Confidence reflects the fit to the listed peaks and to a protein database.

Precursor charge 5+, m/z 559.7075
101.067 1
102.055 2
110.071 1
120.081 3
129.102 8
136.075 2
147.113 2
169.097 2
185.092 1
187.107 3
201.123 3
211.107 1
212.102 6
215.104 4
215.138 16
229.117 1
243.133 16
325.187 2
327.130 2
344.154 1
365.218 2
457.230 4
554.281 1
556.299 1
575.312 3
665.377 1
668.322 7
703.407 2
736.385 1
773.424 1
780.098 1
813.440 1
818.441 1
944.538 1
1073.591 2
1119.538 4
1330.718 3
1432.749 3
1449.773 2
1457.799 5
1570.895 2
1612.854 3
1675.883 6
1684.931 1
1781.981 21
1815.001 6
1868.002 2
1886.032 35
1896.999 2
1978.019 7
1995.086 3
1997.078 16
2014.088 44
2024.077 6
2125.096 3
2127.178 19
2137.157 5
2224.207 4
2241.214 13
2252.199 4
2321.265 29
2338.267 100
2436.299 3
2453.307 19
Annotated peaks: 147.11 y1 +K, 575.31 y5, 703.41 y6 +K, 944.54 y8 +QI, 1073.59 y9 +E, 1330.72 y11 +EK, 1815.00 y15, 1886.03 y16 +A, 2014.09 y17 +Q, 2127.18 y18 +I, 2241.21 y19 +N, 2338.27 y20 +P, 780.10 y20^3, 2453.31 y21 +D, 818.44 y21^3, 243.13 b2 +LE, 457.23 b4 +VD, 554.28 b5 +P, 668.32 b6 +N, 129.10 y1-H2O, 1868.00 y16-H2O, 1997.08 y17-NH3, 2224.21 y19-NH3, 2321.27 y20-NH3, 2436.30 y21-NH3, 215.14 a2, 556.30 prec-NH3^5, 201.12 SL internal, 211.11 EV-H2O internal, 212.10 PN internal, 229.12 EV internal, 325.19 PNI internal, 327.13 DPN internal, 102.06 imm. E
Likeliest peptide: LEVDPNIQAVRTQEKEQIKSLNNK
Probability: 99%
Other contenders: n/a
Calculated monoisotopic mass: 2793.4985 Da | Error: +0.9 ppm | Share of listed intensity explained: 79% | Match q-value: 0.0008 | Protein: Keratin, type II cytoskeletal 8 (Krt8, P11679) | Location: 84-107 | Taxon: Mus musculus | Residues the ladder does not order: L1-E2, V10-Q13, E14-K15, Q17-I18, S20-N23

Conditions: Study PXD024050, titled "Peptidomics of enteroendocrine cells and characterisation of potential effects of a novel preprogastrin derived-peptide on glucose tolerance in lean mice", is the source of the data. The biological material was derived from Mus musculus. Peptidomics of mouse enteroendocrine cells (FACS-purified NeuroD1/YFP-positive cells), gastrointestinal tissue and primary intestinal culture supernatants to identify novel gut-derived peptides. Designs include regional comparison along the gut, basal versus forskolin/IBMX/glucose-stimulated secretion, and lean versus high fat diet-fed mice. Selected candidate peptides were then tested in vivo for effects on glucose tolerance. Take into account that no protease digestion was applied to these peptides. Spectra from Q Exactive.